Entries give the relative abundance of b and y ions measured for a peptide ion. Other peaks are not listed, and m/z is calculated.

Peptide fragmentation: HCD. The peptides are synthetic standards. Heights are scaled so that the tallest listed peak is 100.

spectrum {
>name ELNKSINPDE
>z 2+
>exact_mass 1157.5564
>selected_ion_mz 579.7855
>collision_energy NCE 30
Mass;RA;Annotation
1011.5106;5;b9
916.4371;17;y8
802.3941;4;y7
799.4308;28;b7
572.3038;5;b5
485.2718;5;b4
474.1831;13;y4
360.1401;100;y3
357.1768;3;b3
263.0874;12;y2
243.1339;9;b2
148.0604;13;y1
}

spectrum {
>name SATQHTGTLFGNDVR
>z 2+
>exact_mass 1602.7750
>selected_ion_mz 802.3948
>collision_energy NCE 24
Mass;RA;Annotation
1429.6707;6;b14
1330.6022;76;b13
1216.6069;42;y11
1079.5480;74;y10
1044.5109;14;b10
978.5003;68;y9
921.4789;12;y8
897.4424;14;b9
820.4312;11;y7
758.8788;7;y14++
723.3602;55;y13++
707.3471;17;y6
683.3107;6;b7
672.8364;20;y12++
626.2892;42;b6
608.8071;65;y11++
560.2787;23;y5
525.2416;31;b5
274.1874;100;y2
175.1190;13;y1
159.0764;3;b2
}

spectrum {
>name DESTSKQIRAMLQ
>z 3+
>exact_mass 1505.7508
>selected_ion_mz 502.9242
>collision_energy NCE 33
Mass;RA;Annotation
1247.6049;1;b11
1074.6088;1;y9
859.4818;4;y7
776.3421;1;b7
731.4233;4;y6
680.8481;14;b12++
631.8479;19;y11++
624.3061;33;b11++
618.3392;5;y5
588.3319;3;y10++
558.7858;20;b10++
537.8080;3;y9++
523.2673;9;b9++
494.2920;2;y8++
391.2010;4;y3
332.1089;8;b3
260.1605;13;y2
245.0768;46;b2
147.0764;100;y1
}

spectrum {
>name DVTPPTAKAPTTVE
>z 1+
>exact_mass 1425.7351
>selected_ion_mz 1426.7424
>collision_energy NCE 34
Mass;RA;Annotation
1311.7155;3;y13
1279.6892;5;b13
1212.6471;5;y12
1180.6208;3;b12
1111.5994;63;y11
1079.5731;3;b11
1014.5466;4;y10
978.5255;3;b10
917.4938;2;y9
881.4727;100;b9
816.4462;10;y8
810.4356;7;b8
745.4091;20;y7
682.3406;30;b7
617.3141;10;y6
611.3035;5;b6
546.2770;19;y5
510.2558;3;b5
413.2031;3;b4
348.1765;1;y3
316.1503;5;b3
215.1026;4;b2
}

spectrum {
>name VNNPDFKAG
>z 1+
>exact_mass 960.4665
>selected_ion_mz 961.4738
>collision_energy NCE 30
Mass;RA;Annotation
886.4418;88;b8
687.3097;57;b6
634.3195;100;y6
540.2413;50;b5
422.2398;49;y4
328.1616;67;b3
275.1714;42;y3
214.1186;37;b2
}

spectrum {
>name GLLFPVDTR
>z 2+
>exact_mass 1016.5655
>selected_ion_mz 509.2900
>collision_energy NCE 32
Mass;RA;Annotation
847.4672;12;y7
734.3832;41;y6
587.3148;100;y5
490.2620;5;y4
431.2653;1;b4
391.1936;3;y3
367.6952;7;y6++
294.1610;29;y5++
284.1969;39;b3
276.1666;43;y2
175.1190;3;y1
171.1128;18;b2
}

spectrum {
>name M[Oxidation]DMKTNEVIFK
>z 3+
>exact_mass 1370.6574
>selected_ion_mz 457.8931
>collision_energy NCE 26
Mass;RA;Annotation
965.4067;5;b8
866.3383;14;b7
850.4669;31;y7
749.4192;10;y6
635.3763;20;y5
612.8183;78;y10++
555.3048;64;y9++
506.3337;60;y4
489.7846;26;y8++
433.6728;17;b7++
407.2653;100;y3
394.1101;3;b3
294.1812;76;y2
263.0696;14;b2
253.6705;4;y4++
204.1363;3;y3++
147.1128;56;y1
}

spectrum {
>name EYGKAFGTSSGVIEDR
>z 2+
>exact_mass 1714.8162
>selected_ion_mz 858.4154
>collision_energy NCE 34
Mass;RA;Annotation
1423.7175;9;y14
1238.6012;85;y12
1167.5641;100;y11
1020.4956;87;y10
963.4742;17;y9
862.4265;27;y8
775.3945;12;y7
712.3624;5;y14++
696.3351;5;b6
688.3624;7;y6
683.8517;9;y13++
549.2667;20;b5
532.2725;11;y4
419.1885;12;y3
293.1132;4;b2
290.1459;19;y2
175.1190;40;y1
}